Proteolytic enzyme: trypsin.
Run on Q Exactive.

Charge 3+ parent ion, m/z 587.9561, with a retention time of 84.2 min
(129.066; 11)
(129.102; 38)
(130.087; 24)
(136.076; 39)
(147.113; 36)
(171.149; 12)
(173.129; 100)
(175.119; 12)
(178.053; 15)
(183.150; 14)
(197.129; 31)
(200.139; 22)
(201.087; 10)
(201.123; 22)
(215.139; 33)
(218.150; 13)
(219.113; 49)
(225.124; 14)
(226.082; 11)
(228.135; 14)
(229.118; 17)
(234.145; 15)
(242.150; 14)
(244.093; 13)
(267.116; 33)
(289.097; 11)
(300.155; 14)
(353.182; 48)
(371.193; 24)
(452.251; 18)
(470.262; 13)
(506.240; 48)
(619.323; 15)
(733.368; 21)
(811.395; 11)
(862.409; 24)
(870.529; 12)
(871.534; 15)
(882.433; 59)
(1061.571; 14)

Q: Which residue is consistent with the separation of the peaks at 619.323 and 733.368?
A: The gap amounts to 114.045; the matching residue is asparagine (N) at residue mass 114.043.

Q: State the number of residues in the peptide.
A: The peptide has 15 residues.

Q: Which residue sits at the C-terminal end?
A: Lysine [K].

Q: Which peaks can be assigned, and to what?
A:
| m/z | ion |
|---|---|
| 147.113 | y1 |
| 218.150 | y2 |
| 506.240 | y4 |
| 619.323 | y5 |
| 733.368 | y6 |
| 862.409 | y7 |
| 371.193 | b3 |
| 470.262 | b4 |
| 129.102 | y1-H2O |
| 130.087 | y1-NH3 |
| 200.139 | y2-H2O |
| 201.123 | y2-NH3 |
| 225.124 | b2-H2O |
| 353.182 | b3-H2O |
| 452.251 | b4-H2O |
| 882.433 | b8-H2O |
| 215.139 | a2 |
| 201.087 | int EA |
| 226.082 | int EN-H2O |
| 228.135 | int QV |
| 229.118 | int VE |
| 242.150 | int LQ |
| 244.093 | int EN |
| 289.097 | int C[Carbamidomethyl]Q |
| 300.155 | int VEA |

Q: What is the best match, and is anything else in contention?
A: ELQVVEAMENIC[Carbamidomethyl]QAK
Match probability: 99%